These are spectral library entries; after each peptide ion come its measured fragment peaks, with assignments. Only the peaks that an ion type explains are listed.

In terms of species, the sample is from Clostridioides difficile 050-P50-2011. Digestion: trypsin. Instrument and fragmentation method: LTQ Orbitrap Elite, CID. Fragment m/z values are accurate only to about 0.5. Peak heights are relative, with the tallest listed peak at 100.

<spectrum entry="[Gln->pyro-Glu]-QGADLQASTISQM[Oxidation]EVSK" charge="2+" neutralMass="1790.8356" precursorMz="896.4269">
<peaks>
  <pt productMz="355.2" i="9" ann="b4"/>
  <pt productMz="440.4" i="6" ann="a5"/>
  <pt productMz="468.2" i="20" ann="b5"/>
  <pt productMz="596.5" i="7" ann="b6"/>
  <pt productMz="609.3" i="11" ann="y5"/>
  <pt productMz="667.3" i="43" ann="b7"/>
  <pt productMz="668.4" i="8" ann="b7 isotope"/>
  <pt productMz="737.6" i="15" ann="y6"/>
  <pt productMz="738.5" i="5" ann="y6 isotope"/>
  <pt productMz="754.5" i="12" ann="b8"/>
  <pt productMz="824.5" i="100" ann="y7"/>
  <pt productMz="825.4" i="24" ann="y7 isotope"/>
  <pt productMz="887.6" i="5" ann="prec-H2O^2+"/>
  <pt productMz="937.6" i="8" ann="y8"/>
  <pt productMz="938.6" i="4" ann="y8 isotope"/>
  <pt productMz="950.5" i="62" ann="b10-H2O"/>
  <pt productMz="968.6" i="8" ann="b10"/>
  <pt productMz="969.6" i="4" ann="b10 isotope"/>
  <pt productMz="1038.7" i="18" ann="y9"/>
  <pt productMz="1039.7" i="10" ann="y9 isotope"/>
  <pt productMz="1055.6" i="8" ann="b11"/>
  <pt productMz="1056.6" i="4" ann="b11 isotope"/>
  <pt productMz="1125.6" i="29" ann="y10"/>
  <pt productMz="1126.7" i="17" ann="y10 isotope"/>
  <pt productMz="1166.6" i="4" ann="b12-NH3"/>
  <pt productMz="1178.7" i="5" ann="y11-H2O"/>
  <pt productMz="1196.6" i="31" ann="y11"/>
  <pt productMz="1197.7" i="6" ann="y11 isotope"/>
  <pt productMz="1324.7" i="6" ann="y12"/>
  <pt productMz="1325.8" i="6" ann="y12 isotope"/>
  <pt productMz="1330.9" i="10" ann="b13"/>
  <pt productMz="1459.8" i="4" ann="b14"/>
  <pt productMz="1558.9" i="15" ann="b15"/>
</peaks>
</spectrum>
Reliability: 0.99

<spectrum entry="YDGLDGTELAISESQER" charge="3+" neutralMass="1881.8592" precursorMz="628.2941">
<peaks>
  <pt productMz="304.3" i="15" ann="y2"/>
  <pt productMz="424.7" i="13" ann="y7^2+"/>
  <pt productMz="432.2" i="19" ann="y3"/>
  <pt productMz="482.8" i="20" ann="b9^2+"/>
  <pt productMz="516.8" i="12" ann="y9^2+"/>
  <pt productMz="518.2" i="37" ann="b10^2+"/>
  <pt productMz="519.2" i="43" ann="y4"/>
  <pt productMz="574.7" i="34" ann="b11^2+"/>
  <pt productMz="648.3" i="49" ann="y5"/>
  <pt productMz="726.6" i="14" ann="b14^2+"/>
  <pt productMz="735.3" i="100" ann="y6"/>
  <pt productMz="736.4" i="22" ann="y6 isotope"/>
  <pt productMz="802.9" i="17" ann="y15^2+"/>
  <pt productMz="848.3" i="34" ann="y7"/>
  <pt productMz="851.2" i="22" ann="b8"/>
  <pt productMz="964.4" i="22" ann="b9"/>
  <pt productMz="1035.4" i="79" ann="b10"/>
  <pt productMz="1036.6" i="16" ann="b10 isotope"/>
  <pt productMz="1148.6" i="25" ann="b11"/>
  <pt productMz="1149.6" i="16" ann="b11 isotope"/>
</peaks>
</spectrum>
Reliability: 0.99

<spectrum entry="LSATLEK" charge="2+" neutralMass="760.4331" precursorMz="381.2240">
<peaks>
  <pt productMz="147.1" i="2" ann="y1"/>
  <pt productMz="173.1" i="13" ann="a2"/>
  <pt productMz="201.1" i="23" ann="b2"/>
  <pt productMz="254.2" i="3" ann="b3-H2O"/>
  <pt productMz="276.1" i="2" ann="y2"/>
  <pt productMz="372.2" i="100" ann="prec-H2O^2+"/>
  <pt productMz="389.3" i="3" ann="y3"/>
  <pt productMz="490.3" i="8" ann="y4"/>
  <pt productMz="491.3" i="1" ann="y4 isotope"/>
  <pt productMz="561.4" i="76" ann="y5"/>
  <pt productMz="562.4" i="18" ann="y5 isotope"/>
  <pt productMz="615.4" i="2" ann="b6"/>
  <pt productMz="630.4" i="4" ann="y6-H2O"/>
  <pt productMz="648.4" i="42" ann="y6"/>
  <pt productMz="649.4" i="9" ann="y6 isotope"/>
</peaks>
</spectrum>
Reliability: 0.99

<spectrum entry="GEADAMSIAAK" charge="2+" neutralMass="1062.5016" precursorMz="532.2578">
<peaks>
  <pt productMz="159.2" i="5" ann="a2"/>
  <pt productMz="187.1" i="32" ann="b2"/>
  <pt productMz="218.2" i="5" ann="y2"/>
  <pt productMz="258.1" i="18" ann="b3"/>
  <pt productMz="289.3" i="12" ann="y3"/>
  <pt productMz="355.2" i="6" ann="b4-H2O"/>
  <pt productMz="373.2" i="16" ann="b4"/>
  <pt productMz="402.4" i="16" ann="y4"/>
  <pt productMz="426.3" i="6" ann="b5-H2O"/>
  <pt productMz="439.4" i="20" ann="y9^2+"/>
  <pt productMz="444.2" i="35" ann="b5"/>
  <pt productMz="445.3" i="4" ann="b5 isotope"/>
  <pt productMz="489.3" i="38" ann="y5"/>
  <pt productMz="490.4" i="7" ann="y5 isotope"/>
  <pt productMz="523.2" i="93" ann="prec-H2O^2+"/>
  <pt productMz="557.3" i="6" ann="b6-H2O"/>
  <pt productMz="575.3" i="21" ann="b6"/>
  <pt productMz="576.3" i="5" ann="b6 isotope"/>
  <pt productMz="620.4" i="60" ann="y6"/>
  <pt productMz="621.5" i="13" ann="y6 isotope"/>
  <pt productMz="662.3" i="9" ann="b7"/>
  <pt productMz="691.4" i="39" ann="y7"/>
  <pt productMz="692.4" i="11" ann="y7 isotope"/>
  <pt productMz="757.5" i="7" ann="b8-H2O"/>
  <pt productMz="775.5" i="8" ann="b8"/>
  <pt productMz="806.5" i="45" ann="y8"/>
  <pt productMz="807.5" i="21" ann="y8 isotope"/>
  <pt productMz="828.5" i="5" ann="b9-H2O"/>
  <pt productMz="846.5" i="9" ann="b9"/>
  <pt productMz="877.5" i="100" ann="y9"/>
  <pt productMz="878.5" i="23" ann="y9 isotope"/>
  <pt productMz="899.4" i="6" ann="b10-H2O"/>
  <pt productMz="917.5" i="6" ann="b10"/>
</peaks>
</spectrum>
Reliability: 0.99

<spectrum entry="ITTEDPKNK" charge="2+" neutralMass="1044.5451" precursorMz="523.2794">
<peaks>
  <pt productMz="187.1" i="10" ann="a2"/>
  <pt productMz="215.1" i="12" ann="b2"/>
  <pt productMz="261.2" i="8" ann="y2"/>
  <pt productMz="416.2" i="60" ann="y7^2+"/>
  <pt productMz="427.3" i="8" ann="b4-H2O"/>
  <pt productMz="445.3" i="10" ann="b4"/>
  <pt productMz="466.9" i="69" ann="y8^2+"/>
  <pt productMz="486.4" i="95" ann="y4"/>
  <pt productMz="487.4" i="33" ann="y4 isotope"/>
  <pt productMz="514.1" i="100" ann="prec-H2O^2+"/>
  <pt productMz="542.4" i="11" ann="b5-H2O"/>
  <pt productMz="560.3" i="35" ann="b5"/>
  <pt productMz="601.4" i="26" ann="y5"/>
  <pt productMz="730.4" i="17" ann="y6"/>
  <pt productMz="731.5" i="7" ann="y6 isotope"/>
  <pt productMz="814.5" i="7" ann="y7-NH3"/>
  <pt productMz="831.5" i="85" ann="y7"/>
  <pt productMz="832.5" i="29" ann="y7 isotope"/>
  <pt productMz="899.6" i="6" ann="b8"/>
  <pt productMz="932.7" i="12" ann="y8"/>
  <pt productMz="933.5" i="7" ann="y8 isotope"/>
</peaks>
</spectrum>
Reliability: 0.99